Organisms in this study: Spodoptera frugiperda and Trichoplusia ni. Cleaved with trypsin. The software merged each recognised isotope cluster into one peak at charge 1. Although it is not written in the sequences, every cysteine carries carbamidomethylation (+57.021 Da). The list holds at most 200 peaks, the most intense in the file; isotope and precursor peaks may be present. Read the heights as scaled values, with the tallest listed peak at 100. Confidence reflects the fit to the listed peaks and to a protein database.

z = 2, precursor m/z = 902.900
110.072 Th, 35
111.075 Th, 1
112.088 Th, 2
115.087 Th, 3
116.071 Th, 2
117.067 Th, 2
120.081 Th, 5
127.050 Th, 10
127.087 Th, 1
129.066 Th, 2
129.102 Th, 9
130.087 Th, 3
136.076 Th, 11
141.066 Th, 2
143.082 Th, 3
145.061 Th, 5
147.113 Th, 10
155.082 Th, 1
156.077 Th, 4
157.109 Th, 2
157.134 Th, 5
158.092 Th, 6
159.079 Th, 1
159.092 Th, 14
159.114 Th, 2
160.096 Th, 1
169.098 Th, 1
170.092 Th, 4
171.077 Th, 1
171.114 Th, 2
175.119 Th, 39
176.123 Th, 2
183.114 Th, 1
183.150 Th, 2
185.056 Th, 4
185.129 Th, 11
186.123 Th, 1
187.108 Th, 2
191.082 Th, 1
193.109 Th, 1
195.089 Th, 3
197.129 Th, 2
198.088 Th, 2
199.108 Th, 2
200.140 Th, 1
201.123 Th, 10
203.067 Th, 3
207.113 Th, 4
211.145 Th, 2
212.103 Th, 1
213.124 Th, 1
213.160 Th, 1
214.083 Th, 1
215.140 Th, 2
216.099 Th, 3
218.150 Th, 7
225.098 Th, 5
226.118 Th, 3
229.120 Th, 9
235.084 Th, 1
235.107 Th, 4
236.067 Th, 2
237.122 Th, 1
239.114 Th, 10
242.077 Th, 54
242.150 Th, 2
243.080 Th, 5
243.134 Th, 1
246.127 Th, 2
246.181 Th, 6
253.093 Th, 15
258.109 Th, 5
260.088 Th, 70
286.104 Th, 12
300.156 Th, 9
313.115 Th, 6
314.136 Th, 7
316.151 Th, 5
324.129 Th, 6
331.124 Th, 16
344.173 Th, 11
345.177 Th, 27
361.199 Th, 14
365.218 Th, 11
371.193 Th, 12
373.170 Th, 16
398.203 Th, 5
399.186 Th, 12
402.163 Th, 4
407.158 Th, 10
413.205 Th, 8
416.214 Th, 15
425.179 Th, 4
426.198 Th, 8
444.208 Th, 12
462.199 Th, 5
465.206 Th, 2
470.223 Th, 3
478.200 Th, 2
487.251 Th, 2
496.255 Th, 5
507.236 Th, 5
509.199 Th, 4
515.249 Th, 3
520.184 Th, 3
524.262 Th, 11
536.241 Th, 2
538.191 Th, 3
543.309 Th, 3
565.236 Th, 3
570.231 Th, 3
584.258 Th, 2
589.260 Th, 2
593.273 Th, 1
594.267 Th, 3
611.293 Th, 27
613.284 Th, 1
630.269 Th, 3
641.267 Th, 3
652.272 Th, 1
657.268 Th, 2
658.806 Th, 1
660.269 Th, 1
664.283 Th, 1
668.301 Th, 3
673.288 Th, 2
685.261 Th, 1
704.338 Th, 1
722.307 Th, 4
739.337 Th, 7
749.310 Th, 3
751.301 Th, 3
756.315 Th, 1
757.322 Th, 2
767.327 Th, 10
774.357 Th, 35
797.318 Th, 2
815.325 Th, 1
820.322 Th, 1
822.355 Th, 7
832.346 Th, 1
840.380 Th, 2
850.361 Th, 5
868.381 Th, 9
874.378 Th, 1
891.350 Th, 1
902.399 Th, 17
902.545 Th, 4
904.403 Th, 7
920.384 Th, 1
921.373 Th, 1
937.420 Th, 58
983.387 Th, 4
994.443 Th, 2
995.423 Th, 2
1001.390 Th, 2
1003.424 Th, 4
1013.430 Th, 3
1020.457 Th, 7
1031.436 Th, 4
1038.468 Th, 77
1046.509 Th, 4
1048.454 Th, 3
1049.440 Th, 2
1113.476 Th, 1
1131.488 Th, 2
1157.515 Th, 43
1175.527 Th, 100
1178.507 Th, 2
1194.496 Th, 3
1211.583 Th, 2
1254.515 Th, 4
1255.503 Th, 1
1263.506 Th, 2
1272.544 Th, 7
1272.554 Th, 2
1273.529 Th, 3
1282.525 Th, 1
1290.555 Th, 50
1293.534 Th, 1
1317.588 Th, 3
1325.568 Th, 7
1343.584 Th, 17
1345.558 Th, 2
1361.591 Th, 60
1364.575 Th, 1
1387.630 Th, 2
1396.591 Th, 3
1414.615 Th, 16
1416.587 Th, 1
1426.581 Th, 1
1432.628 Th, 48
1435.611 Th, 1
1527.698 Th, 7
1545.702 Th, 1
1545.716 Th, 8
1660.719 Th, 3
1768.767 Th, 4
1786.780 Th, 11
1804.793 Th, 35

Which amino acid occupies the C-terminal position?
Arginine, i.e. R.

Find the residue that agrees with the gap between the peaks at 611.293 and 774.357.
The difference is 163.064, which corresponds to tyrosine (Y), residue mass 163.063.

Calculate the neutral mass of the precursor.
Computed: 1803.785 Da. Method: (m/z − 1.00728) × 2.

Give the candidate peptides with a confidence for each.
GSDLAADHTYYSYWR (0.99)

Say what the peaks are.
110.072 is imm H, 111.075 is imm H iso1, 112.088 is imm R-NH3, 115.087 is int. AA-CO, 117.067 is a2, 127.050 is b2-H2O, 136.076 is imm Y, 143.082 is int. AA, 145.061 is b2, 157.109 is y1-H2O, 157.134 is int. LA-CO, 158.092 is y1-NH3, 159.092 is imm W, 160.096 is imm W iso1, 175.119 is y1, 176.123 is y1 iso1, 185.056 is int. SD-H2O, 185.129 is int. LA, 201.123 is int. DL-CO, 203.067 is int. SD, 225.098 is int. DH-CO, 229.120 is int. DL, 239.114 is int. HT, 242.077 is b3-H2O, 243.080 is b3-H2O iso1, 253.093 is int. DH, 258.109 is int. AAD, 260.088 is b3, 300.156 is int. DLA, 316.151 is int. SDL, 324.129 is int. ADH, 344.173 is y2-NH3, 345.177 is a4, 361.199 is y2, 371.193 is int. DLAA, 373.170 is b4, 416.214 is a5, 425.179 is int. ADHT, 426.198 is b5-H2O, 444.208 is b5, 487.251 is a6, 507.236 is y3-NH3, 515.249 is b6, 524.262 is y3, 594.267 is y4-NH3, 611.293 is y4, 630.269 is b7, 641.267 is b12++, 739.337 is a8, 767.327 is b8, 774.357 is y5, 822.355 is y13-NH3++, 840.380 is a9, 850.361 is b9-H2O, 868.381 is b9, 937.420 is y6, 1013.430 is b10-H2O, 1020.457 is y7-H2O, 1031.436 is b10, 1038.468 is y7, 1157.515 is y8-H2O, 1175.527 is y8, 1194.496 is b11, 1272.544 is y9-H2O, 1273.529 is y9-NH3, 1290.555 is y9, 1343.584 is y10-H2O, 1361.591 is y10, 1414.615 is y11-H2O, 1426.581 is b13-H2O, 1432.628 is y11, 1527.698 is y12-H2O, 1545.716 is y12, 1804.793 is parent

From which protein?
alpha-glucosidase (LOC118275538, A0A9R0EUG7, Spodoptera frugiperda), residues 352 to 366 (shared; other genes: 1).

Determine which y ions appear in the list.
y1, y2, y3, y4, y5, y6, y7, y8, y9, y10, y11 and y12.

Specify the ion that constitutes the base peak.
The identity of the m/z 1175.527 peak is y8: the last 8 residues (HTYYSYWR), charge 1+.